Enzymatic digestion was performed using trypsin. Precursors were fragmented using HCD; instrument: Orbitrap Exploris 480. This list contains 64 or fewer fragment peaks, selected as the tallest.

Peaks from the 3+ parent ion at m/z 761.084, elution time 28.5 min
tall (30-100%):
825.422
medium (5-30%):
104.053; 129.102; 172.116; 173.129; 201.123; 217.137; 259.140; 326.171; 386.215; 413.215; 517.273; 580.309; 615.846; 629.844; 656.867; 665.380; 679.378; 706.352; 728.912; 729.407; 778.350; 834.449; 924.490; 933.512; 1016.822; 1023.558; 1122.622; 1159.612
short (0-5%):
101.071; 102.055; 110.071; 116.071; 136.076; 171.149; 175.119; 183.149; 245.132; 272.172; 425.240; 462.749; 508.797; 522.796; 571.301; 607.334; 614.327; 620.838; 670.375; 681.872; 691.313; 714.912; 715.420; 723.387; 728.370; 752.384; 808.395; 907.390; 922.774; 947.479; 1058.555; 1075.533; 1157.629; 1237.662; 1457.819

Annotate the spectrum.
136.076: imm Y
173.129: a2+
175.119: y1+
201.123: b2+
272.172: y2+
326.171: int. PLD
386.215: y3+
413.215: y7++
425.240: int. PLDV
462.749: y8++
522.796: b9++
571.301: b10-H2O++
580.309: b10++
614.327: y5+
620.838: b11-H2O++
629.844: b11++
670.375: b12-H2O++
679.378: b12++
706.352: b6+
728.370: y6+
728.912: b13++
729.407: b13++ isotope
808.395: y7-NH3+
825.422: y7+
834.449: b7+
924.490: y8+
1023.558: y9+
1122.622: y10+
1159.612: b10+
1237.662: y11+

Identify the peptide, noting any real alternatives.
TVYRADKPLDVVVPNLDNPR (prob. 99%)

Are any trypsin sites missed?
Missed sites: 1, after R4.

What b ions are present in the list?
b2, b6, b7, b9, b10, b11, b12 and b13.